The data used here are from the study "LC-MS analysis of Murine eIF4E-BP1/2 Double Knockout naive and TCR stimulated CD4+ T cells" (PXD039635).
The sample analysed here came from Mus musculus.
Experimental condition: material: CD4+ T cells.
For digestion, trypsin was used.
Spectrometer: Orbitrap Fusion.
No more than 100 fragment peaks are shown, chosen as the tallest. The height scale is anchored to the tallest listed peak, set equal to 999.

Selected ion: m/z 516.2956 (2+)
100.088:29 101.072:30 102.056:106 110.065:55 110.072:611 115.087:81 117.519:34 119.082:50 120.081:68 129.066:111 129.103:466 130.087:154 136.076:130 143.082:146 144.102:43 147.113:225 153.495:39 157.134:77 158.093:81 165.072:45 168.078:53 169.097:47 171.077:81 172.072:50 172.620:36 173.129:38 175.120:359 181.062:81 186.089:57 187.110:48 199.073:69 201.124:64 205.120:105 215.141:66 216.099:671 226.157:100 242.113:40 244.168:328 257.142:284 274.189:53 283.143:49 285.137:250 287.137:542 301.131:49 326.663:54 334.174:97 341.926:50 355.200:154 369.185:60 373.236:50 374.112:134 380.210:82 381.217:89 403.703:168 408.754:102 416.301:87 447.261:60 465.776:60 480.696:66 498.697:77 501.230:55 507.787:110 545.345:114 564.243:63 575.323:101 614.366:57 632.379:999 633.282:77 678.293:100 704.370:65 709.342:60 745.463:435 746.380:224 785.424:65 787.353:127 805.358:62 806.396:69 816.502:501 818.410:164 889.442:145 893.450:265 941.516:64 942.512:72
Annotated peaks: 175.12 y1 +R | 416.30 y3 +IK | 545.35 y4 +E | 632.38 y5 +S | 745.46 y6 +I | 373.24 y6 2+ | 816.50 y7 +A | 408.75 y7 2+ | 465.78 y8 2+ +N | 216.10 b2 +TN | 287.14 b3 +A | 158.09 y1-NH3 | 614.37 y5-H2O | 199.07 b2-NH3 | 507.79 parent-NH3 2+ | 102.06 immonium E
Peptide: TNAISEIKR (confident)
Chemical formula: C43H78N14O15 | Monoisotopic mass: 1030.5771 Da | Matched intensity: 38% | Bonds covered: 7 of 8 | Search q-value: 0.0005 | Source protein: Drebrin-like protein (Dbnl, Q62418) | Residues: 165-173 | Taxon: Mus musculus | Residues the ladder does not order: I7-K8